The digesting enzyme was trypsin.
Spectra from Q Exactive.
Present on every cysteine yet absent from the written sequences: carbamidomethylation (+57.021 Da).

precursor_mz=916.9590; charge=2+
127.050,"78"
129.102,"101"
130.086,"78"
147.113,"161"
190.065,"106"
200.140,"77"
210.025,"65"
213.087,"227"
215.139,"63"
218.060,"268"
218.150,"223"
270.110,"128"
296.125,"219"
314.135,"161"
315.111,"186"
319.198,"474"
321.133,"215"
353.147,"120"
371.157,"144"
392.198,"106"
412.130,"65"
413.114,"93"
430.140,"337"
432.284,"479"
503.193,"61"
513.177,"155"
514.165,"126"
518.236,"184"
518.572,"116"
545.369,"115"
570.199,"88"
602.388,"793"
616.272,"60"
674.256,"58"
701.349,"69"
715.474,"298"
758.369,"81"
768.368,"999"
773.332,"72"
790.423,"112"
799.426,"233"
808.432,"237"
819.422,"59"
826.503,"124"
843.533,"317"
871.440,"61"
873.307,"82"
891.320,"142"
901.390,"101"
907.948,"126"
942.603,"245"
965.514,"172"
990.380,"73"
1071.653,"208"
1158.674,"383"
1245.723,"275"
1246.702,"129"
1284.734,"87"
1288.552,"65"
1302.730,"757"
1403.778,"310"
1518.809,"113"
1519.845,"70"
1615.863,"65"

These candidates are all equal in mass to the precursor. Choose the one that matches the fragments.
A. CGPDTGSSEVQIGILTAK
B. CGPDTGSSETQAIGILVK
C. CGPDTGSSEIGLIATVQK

Best fit: A

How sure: near certain, 99%
Annotated peaks:
129.102 y1-H2O
130.086 y1-NH3
147.113 y1
190.065 a2
200.140 y2-H2O
213.087 internal-PD
215.139 internal-LT
218.060 b2
218.150 y2
270.110 internal-GPD
296.125 internal-PDT-H2O
314.135 internal-PDT
315.111 b3
319.198 y3
371.157 internal-GPDT
412.130 b4-H2O
430.140 b4
432.284 y4
513.177 b5-H2O
545.369 y5
570.199 b6-H2O
602.388 y6
715.474 y7
799.426 y16-H2O²⁺
808.432 y16²⁺
826.503 y8-NH3
843.533 y8
873.307 b9-H2O
891.320 b9
907.948 prec-H2O²⁺
942.603 y9
990.380 b10
1071.653 y10
1158.674 y11
1284.734 y13-H2O
1288.552 b13
1302.730 y13
1403.778 y14
1518.809 y15
1615.863 y16